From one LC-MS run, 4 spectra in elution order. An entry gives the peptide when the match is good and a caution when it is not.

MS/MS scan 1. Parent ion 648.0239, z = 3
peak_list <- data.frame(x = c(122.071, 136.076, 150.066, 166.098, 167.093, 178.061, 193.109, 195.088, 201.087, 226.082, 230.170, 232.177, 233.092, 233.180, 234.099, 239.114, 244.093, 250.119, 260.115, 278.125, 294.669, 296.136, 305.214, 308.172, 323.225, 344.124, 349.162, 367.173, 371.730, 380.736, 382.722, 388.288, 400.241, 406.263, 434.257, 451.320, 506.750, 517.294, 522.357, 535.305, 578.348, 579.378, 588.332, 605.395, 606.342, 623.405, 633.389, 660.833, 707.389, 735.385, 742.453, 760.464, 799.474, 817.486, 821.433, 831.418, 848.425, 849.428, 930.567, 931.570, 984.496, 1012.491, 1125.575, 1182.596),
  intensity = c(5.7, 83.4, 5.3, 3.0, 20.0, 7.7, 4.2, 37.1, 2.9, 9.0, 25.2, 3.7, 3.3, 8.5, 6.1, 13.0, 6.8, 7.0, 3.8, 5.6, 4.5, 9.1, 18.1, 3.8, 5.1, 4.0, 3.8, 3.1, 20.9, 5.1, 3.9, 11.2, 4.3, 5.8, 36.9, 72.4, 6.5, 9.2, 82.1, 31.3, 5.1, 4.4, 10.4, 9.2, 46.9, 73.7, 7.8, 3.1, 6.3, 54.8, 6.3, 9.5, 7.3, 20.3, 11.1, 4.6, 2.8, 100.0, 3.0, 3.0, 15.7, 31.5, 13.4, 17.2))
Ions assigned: 136.076 Y immonium, 167.093 int. GH-CO, 195.088 int. GH, 201.087 int. AE, 226.082 int. EN-H2O, 239.114 int. HT, 244.093 int. EN, 278.125 int. GHT-H2O, 296.136 int. GHT, 305.214 tag ion, 308.172 int. LGH, 367.173 int. GHTA, 371.730 y4-H2O++, 380.736 y4++, 400.241 y5-H2O++, 406.263 a1, 434.257 b1, 451.320 y1, 517.294 b2-H2O, 522.357 y2, 535.305 b2, 578.348 a3, 588.332 b3-H2O, 605.395 y3-H2O, 606.342 b3, 623.405 y3, 707.389 a4, 735.385 b4, 742.453 y4-H2O, 760.464 y4, 799.474 y5-H2O, 817.486 y5, 821.433 a5, 831.418 b5-H2O, 849.428 b5, 930.567 y6, 931.570 y6 isotope, 984.496 a6, 1012.491 b6, 1125.575 b7, 1182.596 b8
Interpretation: [+304.2071]-ETAENYLGHTAK[+304.2071]
Probability: 99%
Modified residues: a TMTpro tag on the N-terminus and a TMTpro tag on K12; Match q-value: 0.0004; Taxon: Mus musculus

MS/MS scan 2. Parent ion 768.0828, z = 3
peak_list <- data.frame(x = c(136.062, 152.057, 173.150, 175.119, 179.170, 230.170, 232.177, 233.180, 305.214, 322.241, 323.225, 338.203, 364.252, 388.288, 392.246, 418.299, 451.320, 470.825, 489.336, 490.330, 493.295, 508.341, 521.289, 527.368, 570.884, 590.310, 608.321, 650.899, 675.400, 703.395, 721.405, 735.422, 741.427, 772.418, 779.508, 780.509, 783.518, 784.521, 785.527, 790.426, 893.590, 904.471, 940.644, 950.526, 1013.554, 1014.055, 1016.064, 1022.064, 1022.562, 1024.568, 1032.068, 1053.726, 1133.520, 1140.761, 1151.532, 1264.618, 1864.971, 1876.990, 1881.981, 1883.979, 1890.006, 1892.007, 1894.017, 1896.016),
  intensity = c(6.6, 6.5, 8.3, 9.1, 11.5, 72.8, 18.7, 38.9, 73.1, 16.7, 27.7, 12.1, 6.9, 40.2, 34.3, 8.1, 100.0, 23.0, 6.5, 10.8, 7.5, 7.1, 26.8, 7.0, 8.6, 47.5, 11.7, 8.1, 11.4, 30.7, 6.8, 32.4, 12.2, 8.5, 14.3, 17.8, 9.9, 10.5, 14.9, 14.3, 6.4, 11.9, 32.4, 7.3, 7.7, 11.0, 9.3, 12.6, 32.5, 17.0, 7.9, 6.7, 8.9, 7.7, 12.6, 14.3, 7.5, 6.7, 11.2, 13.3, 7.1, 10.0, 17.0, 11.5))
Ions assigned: 305.214 tag ion, 364.252 a1, 392.246 b1, 451.320 y1, 470.825 y3++, 493.295 a2, 521.289 b2, 527.368 y4++, 570.884 y5++, 590.310 b3-H2O, 608.321 b3, 650.899 y6++, 703.395 b4-H2O, 721.405 b4, 735.422 precursor-H3PO4+++, 790.426 b5-H3PO4, 904.471 b6-H3PO4, 940.644 y3, 1053.726 y4, 1140.761 y5, 1151.532 b8-H3PO4, 1264.618 b9-H3PO4
Interpretation: [+304.2071]-SESLS[+79.9663]NC[+57.0215]SIGK[+304.2071]K[+304.2071]
Probability: 98%
Modified residues: a TMTpro tag on the N-terminus, phosphorylation on S5, carbamidomethylation on C7, a TMTpro tag on K11 and a TMTpro tag on K12

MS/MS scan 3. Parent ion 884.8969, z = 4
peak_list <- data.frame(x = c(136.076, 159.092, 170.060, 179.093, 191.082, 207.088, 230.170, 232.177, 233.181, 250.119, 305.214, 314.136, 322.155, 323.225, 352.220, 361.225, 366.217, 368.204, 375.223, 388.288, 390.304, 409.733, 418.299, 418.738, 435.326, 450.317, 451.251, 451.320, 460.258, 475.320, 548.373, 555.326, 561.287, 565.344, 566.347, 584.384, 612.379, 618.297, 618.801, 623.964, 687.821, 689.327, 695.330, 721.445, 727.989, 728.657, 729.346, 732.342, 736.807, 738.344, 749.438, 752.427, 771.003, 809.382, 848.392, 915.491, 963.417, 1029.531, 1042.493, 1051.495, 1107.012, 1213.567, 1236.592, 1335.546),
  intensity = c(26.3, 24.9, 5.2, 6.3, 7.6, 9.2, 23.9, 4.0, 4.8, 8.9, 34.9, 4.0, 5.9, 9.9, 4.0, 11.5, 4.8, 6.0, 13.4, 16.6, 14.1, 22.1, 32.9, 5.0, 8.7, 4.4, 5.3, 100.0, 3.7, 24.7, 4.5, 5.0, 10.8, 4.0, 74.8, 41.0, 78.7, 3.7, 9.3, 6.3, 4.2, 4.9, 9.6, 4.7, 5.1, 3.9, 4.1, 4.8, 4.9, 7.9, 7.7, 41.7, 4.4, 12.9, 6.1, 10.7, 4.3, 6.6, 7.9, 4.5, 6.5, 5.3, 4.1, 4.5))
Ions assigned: 136.076 Y immonium, 159.092 W immonium, 305.214 tag ion, 366.217 b4-H2O++, 368.204 y3-NH3++, 375.223 b4++, 390.304 a1, 409.733 b5-H3PO4++, 418.299 b1, 451.320 y1, 460.258 b6-H3PO4++, 475.320 b2, 561.287 b8-H3PO4++, 566.347 y2, 584.384 a3, 612.379 b3, 618.801 b9-H3PO4++, 721.445 a4, 749.438 b4, 752.427 y3, 915.491 y4, 1029.531 y5, 1236.592 b9-H3PO4
Interpretation: [+304.2071]-IGHHS[+79.9663]TSDDSS[+79.9663]AYRSVDEVNYWDK[+304.2071]
Probability: 15%
Not ruled out: [+304.2071]-IGHHS[+79.9663]TSDDSSAYRS[+79.9663]VDEVNYWDK[+304.2071], 15%; [+304.2071]-IGHHS[+79.9663]TSDDS[+79.9663]SAYRSVDEVNYWDK[+304.2071], 15%; [+304.2071]-IGHHS[+79.9663]TSDDSSAY[+79.9663]RSVDEVNYWDK[+304.2071], 10%
Positional isomers that this scan does not fully resolve.

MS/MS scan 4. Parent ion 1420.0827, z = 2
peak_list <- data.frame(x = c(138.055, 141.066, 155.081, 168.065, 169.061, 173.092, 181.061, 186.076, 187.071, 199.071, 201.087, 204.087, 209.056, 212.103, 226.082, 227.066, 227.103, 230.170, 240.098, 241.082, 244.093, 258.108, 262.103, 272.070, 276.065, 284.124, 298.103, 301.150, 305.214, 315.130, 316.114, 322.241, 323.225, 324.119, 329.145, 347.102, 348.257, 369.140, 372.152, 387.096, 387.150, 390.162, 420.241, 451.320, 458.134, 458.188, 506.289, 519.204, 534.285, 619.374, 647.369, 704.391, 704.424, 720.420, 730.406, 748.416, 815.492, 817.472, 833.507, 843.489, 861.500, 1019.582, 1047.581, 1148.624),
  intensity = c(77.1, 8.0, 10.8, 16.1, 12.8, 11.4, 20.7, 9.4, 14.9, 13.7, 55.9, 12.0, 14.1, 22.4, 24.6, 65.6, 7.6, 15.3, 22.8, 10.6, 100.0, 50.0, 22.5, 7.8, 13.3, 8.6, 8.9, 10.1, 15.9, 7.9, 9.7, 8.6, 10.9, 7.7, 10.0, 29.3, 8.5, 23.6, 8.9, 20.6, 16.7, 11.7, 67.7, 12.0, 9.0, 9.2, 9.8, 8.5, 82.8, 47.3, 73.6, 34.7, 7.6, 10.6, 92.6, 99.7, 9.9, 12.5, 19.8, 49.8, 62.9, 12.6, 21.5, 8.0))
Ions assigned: 169.061 int. GE-H2O, 173.092 int. AE-CO, 187.071 int. GE, 201.087 int. AE, 240.098 int. AGE-H2O, 244.093 y2-H2O, 258.108 int. AGE, 262.103 y2, 276.065 int. C[+57.0215]D, 305.214 tag ion, 315.130 y3-H2O, 316.114 y3-NH3, 329.145 int. AAEG, 347.102 int. C[+57.0215]DA, 372.152 y4-H2O, 387.150 int. AGEE, 390.162 y4, 420.241 b1, 506.289 a2, 519.204 y5, 534.285 b2, 619.374 a3, 647.369 b3, 720.420 a4, 730.406 b4-H2O, 748.416 b4, 833.507 a5, 843.489 b5-H2O, 861.500 b5, 1019.582 a6, 1047.581 b6, 1148.624 b7
Interpretation: [+304.2071]-DNLTLWTS[+79.9663]DSAGEEC[+57.0215]DAAEGAEN
Probability: 50%
Not ruled out: [+304.2071]-DNLTLWTSDS[+79.9663]AGEEC[+57.0215]DAAEGAEN, 35%; [+304.2071]-DNLTLWT[+79.9663]SDSAGEEC[+57.0215]DAAEGAEN, 5%
Positional isomers that this scan does not fully resolve.
Taxon: Mus musculus

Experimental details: Origin (species): Mus musculus. Cells were lysed, digested, desalted and labelled with TMT16, then pooled. The pool was separated by high-pH HPLC into 40 fractions concatenated to 20. Phosphopeptides were enriched with TiO2 and analysed on a Q Exactive HF. The sample: run type: fraction series; material: leukemia cells from xenograft; health: CRLF2-rearranged Ph-like B-cell acute lymphoblastic leukemia; treatment: ruxolitinib in vivo; extract: TiO2 phosphopeptide enrichment; mixed channels: ruxolitinib 0, 3, 7, 28, 56 days in two xenograft models; fraction: 16. Proteins were digested with trypsin. For these measurements the instrument was Q Exactive HF and fragmentation was done by HCD.